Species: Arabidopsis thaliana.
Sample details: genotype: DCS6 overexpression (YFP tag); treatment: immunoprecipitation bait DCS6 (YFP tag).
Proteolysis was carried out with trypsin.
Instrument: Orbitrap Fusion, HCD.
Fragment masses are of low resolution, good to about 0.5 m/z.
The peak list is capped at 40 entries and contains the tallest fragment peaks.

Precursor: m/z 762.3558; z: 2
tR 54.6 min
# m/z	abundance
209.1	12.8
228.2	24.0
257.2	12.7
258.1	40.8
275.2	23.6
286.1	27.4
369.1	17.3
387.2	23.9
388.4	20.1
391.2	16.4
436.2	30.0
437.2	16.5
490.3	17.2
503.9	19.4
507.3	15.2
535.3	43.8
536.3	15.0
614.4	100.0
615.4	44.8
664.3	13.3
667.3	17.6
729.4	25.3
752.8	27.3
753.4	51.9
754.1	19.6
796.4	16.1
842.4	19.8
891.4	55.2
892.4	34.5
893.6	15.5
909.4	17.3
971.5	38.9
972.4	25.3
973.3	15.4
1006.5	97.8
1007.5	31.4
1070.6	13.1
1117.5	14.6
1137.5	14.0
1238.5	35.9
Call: VWTMPLEGSSSSDK
Chance of being right: 0.99
Chemical formula: C65H102N16O24S
Mass error: -0.2 ppm
Observed mass: 1522.697 Da
Identified fragments: 1006.5: y10 | 753.4: parent-H2O++ | 258.1: a2 | 1238.5: y12 | 1007.5: y10 M+1 | 436.2: y4 | 286.1: b2 | 387.2: b3 | 503.9: y10++ | 667.3: y7 | 369.1: b3-H2O | 909.4: y9 | 490.3: a4 | 796.4: y8 | 1137.5: y11